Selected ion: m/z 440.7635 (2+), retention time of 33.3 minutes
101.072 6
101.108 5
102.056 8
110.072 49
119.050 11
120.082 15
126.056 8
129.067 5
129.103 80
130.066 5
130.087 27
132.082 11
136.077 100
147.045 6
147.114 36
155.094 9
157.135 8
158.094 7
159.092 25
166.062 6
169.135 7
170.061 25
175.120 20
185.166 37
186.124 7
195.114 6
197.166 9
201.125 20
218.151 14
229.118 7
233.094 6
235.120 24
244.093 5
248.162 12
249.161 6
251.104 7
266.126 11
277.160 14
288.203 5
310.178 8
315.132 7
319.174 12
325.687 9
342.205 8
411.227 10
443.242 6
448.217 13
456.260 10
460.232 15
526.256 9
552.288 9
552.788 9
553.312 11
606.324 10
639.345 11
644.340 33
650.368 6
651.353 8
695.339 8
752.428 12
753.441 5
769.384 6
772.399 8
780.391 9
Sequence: KLIDYTK, strong, 95%
Chemical formula: C41H69N9O12
Theoretical neutral mass: 879.5066 Da
Explained intensity: 34%
Protein match: NADH:ubiquinone reductase (non-electrogenic) (NDE1, Q5AEC9)
Taxon: Candida albicans
Stretches of unproven order: none
What each peak is: {"a1": 101.108, "y1-H2O": 129.103, "y1-NH3": 130.087, "immonium Y": 136.077, "y1": 147.114, "y2": 248.162, "internal LID": 342.205, "y3": 411.227, "y4": 526.256, "y5": 639.345, "y6": 752.428}
Likely co-fragmented peptide: LVPPHQPVEGSR, charge 3, m/z 439.24; its peaks: y1 175.120, y3 319.174, y4 448.217, y6 644.340, y7 772.399

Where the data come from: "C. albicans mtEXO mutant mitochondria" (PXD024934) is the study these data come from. The sample is from Candida albicans. The sample: material: isolated mitochondria; extract: FASP trypsin digest. Digestion protease: trypsin. These are HCD spectra acquired on LTQ Orbitrap Elite.